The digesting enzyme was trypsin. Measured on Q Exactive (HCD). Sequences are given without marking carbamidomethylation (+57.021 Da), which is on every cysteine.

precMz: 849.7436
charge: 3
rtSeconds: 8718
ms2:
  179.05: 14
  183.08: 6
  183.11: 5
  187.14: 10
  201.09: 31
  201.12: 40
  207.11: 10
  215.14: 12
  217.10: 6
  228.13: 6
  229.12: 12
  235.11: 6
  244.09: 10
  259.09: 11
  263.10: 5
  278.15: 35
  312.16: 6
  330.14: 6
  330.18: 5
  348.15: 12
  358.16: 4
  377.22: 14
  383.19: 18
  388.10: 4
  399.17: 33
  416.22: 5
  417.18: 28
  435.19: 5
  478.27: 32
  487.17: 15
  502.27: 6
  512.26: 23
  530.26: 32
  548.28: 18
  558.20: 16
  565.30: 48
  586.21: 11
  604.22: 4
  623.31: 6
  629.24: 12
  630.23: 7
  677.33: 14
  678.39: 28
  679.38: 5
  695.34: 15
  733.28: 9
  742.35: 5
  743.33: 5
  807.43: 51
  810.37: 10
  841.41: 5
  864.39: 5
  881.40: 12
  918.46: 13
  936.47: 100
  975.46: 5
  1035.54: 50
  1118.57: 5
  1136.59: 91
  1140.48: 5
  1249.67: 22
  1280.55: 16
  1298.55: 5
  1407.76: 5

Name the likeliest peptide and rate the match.
EAFSLFDADGSGTITVEELSTVMK (near certain)

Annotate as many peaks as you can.
y2 278.15; y3 377.22; y4 478.27; y5 565.30; y6 678.39; y7 807.43; y8 936.47; y9 1035.54; y10 1136.59; y11 1249.67; y13 1407.76; b2 201.09; b3 348.15; b4 435.19; b5 548.28; b6 695.34; b7 810.37; b8 881.40; b11 1140.48; b13 1298.55; y8-H2O 918.46; y10-H2O 1118.57; b2-H2O 183.08; b3-H2O 330.14; b4-H2O 417.18; b5-H2O 530.26; b6-H2O 677.33; b13-H2O 1280.55; int SL-H2O 183.11; int TI-CO 187.14; int SL 201.12; int FS-CO 207.11; int TI 215.14; int FS-H2O 217.10; int VE 229.12; int FS 235.11; int ADG 244.09; int EE 259.09; int FD 263.10; int VEE 358.16

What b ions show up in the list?
b2, b3, b4, b5, b6, b7, b8, b11 and b13.

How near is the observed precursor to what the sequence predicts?
Calculation gives m/z 849.7439, hence an error of -0.3 ppm.